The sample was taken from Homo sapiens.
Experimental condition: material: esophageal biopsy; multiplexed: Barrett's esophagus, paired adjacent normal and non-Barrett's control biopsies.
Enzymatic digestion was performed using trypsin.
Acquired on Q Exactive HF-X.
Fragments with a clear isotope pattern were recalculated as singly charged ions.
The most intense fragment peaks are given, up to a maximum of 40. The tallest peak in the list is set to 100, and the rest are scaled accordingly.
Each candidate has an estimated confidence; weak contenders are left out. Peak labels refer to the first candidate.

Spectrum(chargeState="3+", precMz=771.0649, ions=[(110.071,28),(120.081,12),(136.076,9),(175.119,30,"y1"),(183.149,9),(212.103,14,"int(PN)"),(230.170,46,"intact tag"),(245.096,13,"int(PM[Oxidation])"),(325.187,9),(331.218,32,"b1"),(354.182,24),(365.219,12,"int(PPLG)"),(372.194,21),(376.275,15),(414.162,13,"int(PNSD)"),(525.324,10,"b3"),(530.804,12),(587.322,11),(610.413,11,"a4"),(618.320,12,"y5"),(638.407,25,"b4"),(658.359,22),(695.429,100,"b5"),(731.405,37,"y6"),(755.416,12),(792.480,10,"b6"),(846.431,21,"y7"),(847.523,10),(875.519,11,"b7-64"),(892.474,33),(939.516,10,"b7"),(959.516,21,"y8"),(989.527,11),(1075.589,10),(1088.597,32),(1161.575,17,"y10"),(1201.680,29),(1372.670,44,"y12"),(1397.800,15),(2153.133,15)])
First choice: [TMT6plex]-TPPLGPM[Oxidation]PNSDIDLSNLER
Estimated confidence: secure
Bond coverage: 12 of 18
From protein: Large ribosomal subunit protein mL38 (MRPL38, Q96DV4)
Location: 29-47
Order not shown by the fragments: P8-N9, S10-D11, S15-E18